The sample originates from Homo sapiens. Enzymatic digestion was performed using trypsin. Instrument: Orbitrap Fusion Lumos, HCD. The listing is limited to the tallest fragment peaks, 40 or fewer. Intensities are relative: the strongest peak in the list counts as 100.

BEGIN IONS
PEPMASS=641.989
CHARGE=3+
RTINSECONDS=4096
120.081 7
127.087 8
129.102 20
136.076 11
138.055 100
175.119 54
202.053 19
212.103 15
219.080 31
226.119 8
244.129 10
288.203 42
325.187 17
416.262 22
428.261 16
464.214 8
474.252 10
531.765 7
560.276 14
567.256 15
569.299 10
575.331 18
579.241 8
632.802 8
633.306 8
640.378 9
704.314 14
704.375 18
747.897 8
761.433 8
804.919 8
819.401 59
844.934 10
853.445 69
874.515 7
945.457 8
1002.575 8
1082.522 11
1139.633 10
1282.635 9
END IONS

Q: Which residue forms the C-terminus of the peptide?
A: That is arginine (R).

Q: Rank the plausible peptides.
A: AM[Oxidation]PNLVSLHLQHC[Trioxidation]QIR
P(correct): 0.90

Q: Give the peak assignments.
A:
y14^2+	853.445
y1	175.119
y2	288.203
b2	219.080
y3	416.262
internal PNL	325.187
internal PN	212.103
y4	567.256
y5	704.314
y8	1082.522
y14-NH3^2+	844.934
y14^3+	569.299
y10	1282.635
y13^2+	804.919
y10-NH3^2+	633.306
y7	945.457
y12^2+	747.897